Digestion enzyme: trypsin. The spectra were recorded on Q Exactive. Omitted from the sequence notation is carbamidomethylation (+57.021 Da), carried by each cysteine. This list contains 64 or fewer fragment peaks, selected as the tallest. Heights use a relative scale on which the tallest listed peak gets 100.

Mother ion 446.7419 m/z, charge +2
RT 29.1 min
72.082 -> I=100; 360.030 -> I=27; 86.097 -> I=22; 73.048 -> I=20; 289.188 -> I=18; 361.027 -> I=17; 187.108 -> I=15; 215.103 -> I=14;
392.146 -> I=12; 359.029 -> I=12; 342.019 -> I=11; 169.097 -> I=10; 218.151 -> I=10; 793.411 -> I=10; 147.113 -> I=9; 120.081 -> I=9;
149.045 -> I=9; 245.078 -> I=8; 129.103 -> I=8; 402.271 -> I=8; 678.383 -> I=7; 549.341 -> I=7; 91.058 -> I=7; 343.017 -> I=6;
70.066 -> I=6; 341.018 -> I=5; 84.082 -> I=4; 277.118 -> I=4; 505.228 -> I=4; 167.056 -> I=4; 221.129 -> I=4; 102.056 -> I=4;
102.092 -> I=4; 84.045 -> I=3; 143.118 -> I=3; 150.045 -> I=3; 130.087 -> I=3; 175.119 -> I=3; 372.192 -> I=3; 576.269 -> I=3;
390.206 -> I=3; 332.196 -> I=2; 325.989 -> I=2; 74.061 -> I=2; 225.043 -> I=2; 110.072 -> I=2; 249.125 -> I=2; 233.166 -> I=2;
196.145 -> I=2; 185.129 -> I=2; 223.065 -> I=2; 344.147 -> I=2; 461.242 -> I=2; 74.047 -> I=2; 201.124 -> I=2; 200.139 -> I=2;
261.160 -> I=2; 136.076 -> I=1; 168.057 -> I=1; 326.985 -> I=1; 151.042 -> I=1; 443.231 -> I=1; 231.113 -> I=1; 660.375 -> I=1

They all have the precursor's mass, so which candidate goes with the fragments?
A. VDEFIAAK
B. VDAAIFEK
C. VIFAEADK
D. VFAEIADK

(A)

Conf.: high, 99%
Assigned peaks: {"72.082": "V immonium", "84.045": "E-H2O immonium", "84.082": "K-NH3 immonium", "86.097": "L/I immonium", "102.056": "E immonium", "120.081": "F immonium", "129.103": "y1-H2O", "130.087": "y1-NH3", "147.113": "y1", "185.129": "int(IA)", "187.108": "a2", "200.139": "y2-H2O", "201.124": "y2-NH3", "215.103": "b2", "218.151": "y2", "233.166": "int(FI-CO)", "245.078": "int(DE)", "249.125": "int(EF-CO)", "261.160": "int(FI)", "277.118": "int(EF)", "289.188": "y3", "332.196": "int(FIA)", "344.147": "b3", "372.192": "int(EFI-H2O)", "390.206": "int(EFI)", "392.146": "int(DEF)", "402.271": "y4", "461.242": "int(EFIA)", "505.228": "int(DEFI)", "549.341": "y5", "660.375": "y6-H2O", "678.383": "y6", "793.411": "y7"}